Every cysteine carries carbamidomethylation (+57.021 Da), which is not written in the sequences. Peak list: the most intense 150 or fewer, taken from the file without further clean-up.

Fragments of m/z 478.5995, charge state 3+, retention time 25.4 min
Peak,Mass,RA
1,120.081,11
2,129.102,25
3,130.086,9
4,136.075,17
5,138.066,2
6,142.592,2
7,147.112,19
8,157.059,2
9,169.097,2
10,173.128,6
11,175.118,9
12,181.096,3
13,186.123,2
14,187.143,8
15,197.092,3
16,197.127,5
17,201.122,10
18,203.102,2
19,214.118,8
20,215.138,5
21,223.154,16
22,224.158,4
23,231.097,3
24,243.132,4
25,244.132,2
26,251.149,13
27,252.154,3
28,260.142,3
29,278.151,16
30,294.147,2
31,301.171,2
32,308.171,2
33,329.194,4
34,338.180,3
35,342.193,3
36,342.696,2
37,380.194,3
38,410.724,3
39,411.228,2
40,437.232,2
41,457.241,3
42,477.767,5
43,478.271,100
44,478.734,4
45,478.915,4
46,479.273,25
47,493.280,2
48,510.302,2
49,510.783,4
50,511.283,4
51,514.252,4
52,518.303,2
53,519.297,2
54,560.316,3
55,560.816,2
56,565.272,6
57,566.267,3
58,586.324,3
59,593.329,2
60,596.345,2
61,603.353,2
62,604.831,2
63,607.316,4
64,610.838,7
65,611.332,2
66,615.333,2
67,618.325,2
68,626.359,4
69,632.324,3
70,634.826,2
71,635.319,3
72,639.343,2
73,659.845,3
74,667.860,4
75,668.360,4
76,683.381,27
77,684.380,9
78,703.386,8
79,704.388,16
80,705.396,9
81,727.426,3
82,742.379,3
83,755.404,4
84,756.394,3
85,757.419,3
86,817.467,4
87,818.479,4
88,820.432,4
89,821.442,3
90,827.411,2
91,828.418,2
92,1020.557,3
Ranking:
1. VNTVSLHPGTVPGR (confident, 99%)
Modified residues: none; Formula: C62H104N20O19; Theoretical neutral mass: 1432.7787 Da; Mass error: -1.4 ppm; Bonds covered: 9 of 13; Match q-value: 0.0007; From protein: NAD-dependent epimerase/dehydratase domain-containing protein (C27D8.4, Q93291); Protein positions: 245-258; Observed mass: 1432.777 Da; Stretches of unproven order: S5-L6, G9-V11, P12-G13
Assigned peaks: 175.118 [y1], 186.123 [a2], 197.092 [b2-NH3], 214.118 [b2], 329.194 [y3], 338.180 [int. SLH], 342.193 [y7++], 342.696 [y7++ isotope], 410.724 [y8++], 411.228 [y8++ isotope], 510.783 [y10++], 511.283 [y10++ isotope], 560.316 [y11++], 560.816 [y11++ isotope], 586.324 [y6], 596.345 [b6-H2O], 610.838 [y12++], 667.860 [y13++], 668.360 [y13++ isotope], 683.381 [y7], 684.380 [y7 isotope], 820.432 [y8], 821.442 [y8 isotope], 1020.557 [y10]

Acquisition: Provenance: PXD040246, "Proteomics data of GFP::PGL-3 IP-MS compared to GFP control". Origin (species): Caenorhabditis elegans. Experimental condition: material: embryos; treatment: heat stress (26 °C); extract: GFP-Trap immunoprecipitation. Protease for the digest: trypsin. These are HCD spectra acquired on Orbitrap Exploris 480.